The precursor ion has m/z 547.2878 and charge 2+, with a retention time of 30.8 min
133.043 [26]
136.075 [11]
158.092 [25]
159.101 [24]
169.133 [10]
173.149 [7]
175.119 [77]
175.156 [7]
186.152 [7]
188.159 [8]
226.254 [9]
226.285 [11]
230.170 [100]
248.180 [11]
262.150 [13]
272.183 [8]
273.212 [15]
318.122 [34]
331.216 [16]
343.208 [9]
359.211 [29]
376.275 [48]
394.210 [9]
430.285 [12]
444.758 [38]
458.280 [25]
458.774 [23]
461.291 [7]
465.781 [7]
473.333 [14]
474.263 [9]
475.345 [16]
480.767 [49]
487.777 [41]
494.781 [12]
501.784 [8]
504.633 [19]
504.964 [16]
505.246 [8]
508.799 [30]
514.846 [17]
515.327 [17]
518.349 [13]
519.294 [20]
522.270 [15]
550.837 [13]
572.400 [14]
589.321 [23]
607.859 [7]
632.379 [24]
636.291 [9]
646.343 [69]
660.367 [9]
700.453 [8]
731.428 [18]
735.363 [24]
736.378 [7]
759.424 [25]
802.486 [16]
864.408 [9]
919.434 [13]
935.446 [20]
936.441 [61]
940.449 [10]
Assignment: (tmt)-EVMGLC(cam)R (confidence 0.99)
PTMs: a TMT 6/10/11-plex tag on the N-terminus and carbamidomethylation on C6 | Molecular formula: C42[13C]4H81N12[15N]O13S2 | Monoisotopic mass: 1092.5623 Da | Mass error: -1.1 ppm | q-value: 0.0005 | Taxon: Homo sapiens | Residues the ladder does not order: none
Assigned peaks: 175.119 [y1], 636.291 [y5], 735.363 [y6], 359.211 [b1], 458.280 [b2], 589.321 [b3], 646.343 [b4], 759.424 [b5], 158.092 [y1-NH3], 318.122 [y2-NH3], 331.216 [a1], 430.285 [a2], 731.428 [a5], 133.043 [imm. C(cam)], 230.170 [whole tag]

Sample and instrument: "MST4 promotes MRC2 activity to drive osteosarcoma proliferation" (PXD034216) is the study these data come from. The analysed material came from Homo sapiens. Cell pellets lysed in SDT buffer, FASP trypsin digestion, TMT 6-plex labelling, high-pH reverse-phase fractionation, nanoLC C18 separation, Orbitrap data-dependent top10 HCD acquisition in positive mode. Experimental condition: strain: SaOS-2; material: osteosarcoma cells; tmt mix: MST4 overexpression and empty vector control, three replicates each. Proteins were cut into peptides with trypsin. Spectra were acquired by HCD fragmentation; the instrument was Orbitrap Fusion.